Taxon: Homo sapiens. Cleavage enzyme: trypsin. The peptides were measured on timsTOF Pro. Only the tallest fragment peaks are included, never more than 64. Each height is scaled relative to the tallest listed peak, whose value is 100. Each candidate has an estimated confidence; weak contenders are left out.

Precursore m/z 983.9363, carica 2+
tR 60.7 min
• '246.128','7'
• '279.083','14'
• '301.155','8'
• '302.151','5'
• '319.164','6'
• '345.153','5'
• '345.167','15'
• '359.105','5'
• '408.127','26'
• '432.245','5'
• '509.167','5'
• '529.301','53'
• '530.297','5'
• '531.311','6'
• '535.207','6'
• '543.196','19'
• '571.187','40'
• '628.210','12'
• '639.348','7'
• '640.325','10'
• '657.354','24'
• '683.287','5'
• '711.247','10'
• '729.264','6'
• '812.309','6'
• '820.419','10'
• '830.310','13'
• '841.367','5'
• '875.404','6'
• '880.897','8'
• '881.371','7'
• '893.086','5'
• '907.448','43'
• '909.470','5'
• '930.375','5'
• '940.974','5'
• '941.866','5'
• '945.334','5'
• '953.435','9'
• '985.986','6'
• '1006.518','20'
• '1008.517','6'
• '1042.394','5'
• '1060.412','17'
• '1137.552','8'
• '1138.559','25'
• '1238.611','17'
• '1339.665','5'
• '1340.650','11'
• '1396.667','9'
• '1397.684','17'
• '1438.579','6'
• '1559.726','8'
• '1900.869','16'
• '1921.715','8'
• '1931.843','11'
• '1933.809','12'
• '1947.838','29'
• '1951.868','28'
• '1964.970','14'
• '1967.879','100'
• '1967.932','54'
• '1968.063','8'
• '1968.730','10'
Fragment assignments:
279.083: b2
301.155: y3-H2O
319.164: y3
408.127: b3
432.245: y4
529.301: y5
543.196: a4
571.187: b4
628.210: b5
639.348: y6-H2O
640.325: y6-NH3
657.354: y6
711.247: b6-H2O
729.264: b6
812.309: b7-H2O
820.419: y7
830.310: b7
907.448: y8
1006.518: y9
1042.394: b9-H2O
1060.412: b9
1137.552: y10
1238.611: y11
1339.665: y12
1396.667: y13
1438.579: b12
1559.726: y14
Hits:
1) M[+15.9949]MEYGTTMVSYQPLGDK 65%
2) MM[+15.9949]EYGTTMVSYQPLGDK 30%
Too few site-determining ions to place the modification firmly.
Measured neutral mass: 1965.858 Da